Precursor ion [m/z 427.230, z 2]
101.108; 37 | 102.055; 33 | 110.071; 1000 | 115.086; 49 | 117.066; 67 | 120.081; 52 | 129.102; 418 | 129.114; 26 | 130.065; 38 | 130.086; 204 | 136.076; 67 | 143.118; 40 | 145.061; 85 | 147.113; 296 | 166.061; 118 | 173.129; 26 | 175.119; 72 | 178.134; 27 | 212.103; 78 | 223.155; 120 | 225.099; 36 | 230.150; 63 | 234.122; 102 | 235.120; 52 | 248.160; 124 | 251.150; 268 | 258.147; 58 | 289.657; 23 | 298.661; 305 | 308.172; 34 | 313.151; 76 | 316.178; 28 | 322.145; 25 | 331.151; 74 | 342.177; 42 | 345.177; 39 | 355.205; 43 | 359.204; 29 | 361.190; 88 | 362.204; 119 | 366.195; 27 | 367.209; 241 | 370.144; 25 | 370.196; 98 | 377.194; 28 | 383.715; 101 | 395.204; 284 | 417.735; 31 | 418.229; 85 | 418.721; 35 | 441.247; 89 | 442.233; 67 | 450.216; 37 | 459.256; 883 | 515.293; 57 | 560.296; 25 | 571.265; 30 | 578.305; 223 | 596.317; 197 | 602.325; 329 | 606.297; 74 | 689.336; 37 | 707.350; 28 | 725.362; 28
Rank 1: SGLHPNTK - 99%
PTMs: none; Protein match: Contactin-2 (CNTN2, Q02246); Organism: Homo sapiens; Measured neutral mass: 852.445 Da; Order taken from the database: none
Annotation: 147.113 = y1 | 248.160 = y2 | 362.204 = y3 | 459.256 = y4 | 596.317 = y5 | 298.661 = y5 2+ | 355.205 = y6 2+ | 383.715 = y7 2+ | 145.061 = b2 | 258.147 = b3 | 395.204 = b4 | 606.297 = b6 | 707.350 = b7 | 129.102 = y1-H2O | 130.086 = y1-NH3 | 345.177 = y3-NH3 | 441.247 = y4-H2O | 442.233 = y4-NH3 | 578.305 = y5-H2O | 289.657 = y5-H2O 2+ | 377.194 = b4-H2O | 689.336 = b7-H2O | 117.066 = a2 | 230.150 = a3 | 367.209 = a4 | 418.229 = precursor-H2O 2+ | 418.721 = precursor-NH3 2+ | 212.103 = PN internal | 223.155 = LH-CO internal | 235.120 = HP internal | 251.150 = LH internal | 308.172 = GLH internal | 313.151 = PNT internal | 101.108 = Imm-K | 110.071 = Imm-H

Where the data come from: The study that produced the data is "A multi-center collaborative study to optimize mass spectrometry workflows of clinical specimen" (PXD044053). Species: Homo sapiens. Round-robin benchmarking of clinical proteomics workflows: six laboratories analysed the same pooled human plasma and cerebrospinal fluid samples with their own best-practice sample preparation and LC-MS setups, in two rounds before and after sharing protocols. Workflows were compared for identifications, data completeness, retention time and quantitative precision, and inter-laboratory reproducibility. Proteolysis was carried out with trypsin. Fragmentation mode: HCD.